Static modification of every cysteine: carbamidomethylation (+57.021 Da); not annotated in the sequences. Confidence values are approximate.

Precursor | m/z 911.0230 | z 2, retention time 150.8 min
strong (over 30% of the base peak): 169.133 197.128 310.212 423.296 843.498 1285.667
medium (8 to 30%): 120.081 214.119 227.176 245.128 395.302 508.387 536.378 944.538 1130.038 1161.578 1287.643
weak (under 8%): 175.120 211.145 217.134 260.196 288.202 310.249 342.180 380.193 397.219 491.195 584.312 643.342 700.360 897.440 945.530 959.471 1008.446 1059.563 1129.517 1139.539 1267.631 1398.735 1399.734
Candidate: PVILLPEDTPPFLELK [fairly confident]
Elemental formula: C88H141N17O24
Calculated mass: 1820.0335 Da
Precursor mass error: -1.1 ppm
Share of listed intensity explained: 81%
Cleavages seen: 8 of 15
Measured neutral mass: 1820.031 Da
Residues whose order the peaks leave open: P1-V2, P6-E7, P10-E14, L15-K16
Annotated peaks:
imm F 120.08
a2 169.13
b2 197.13
LP internal 211.15
PF-CO internal 217.13
IL internal 227.18
PF internal 245.13
y2 260.20
b3 310.21
PPF internal 342.18
a4 395.30
b4 423.30
a5 508.39
b5 536.38
y11^2 643.34
y7 843.50
y8 944.54
y9 1059.56
y11 1285.67
y12 1398.74
y12+i 1399.73

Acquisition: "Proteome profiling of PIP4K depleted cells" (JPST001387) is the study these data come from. Sample: Homo sapiens. Conditions of this sample: strain: U2OS; material: cells. Protease: trypsin. Measured on Q Exactive.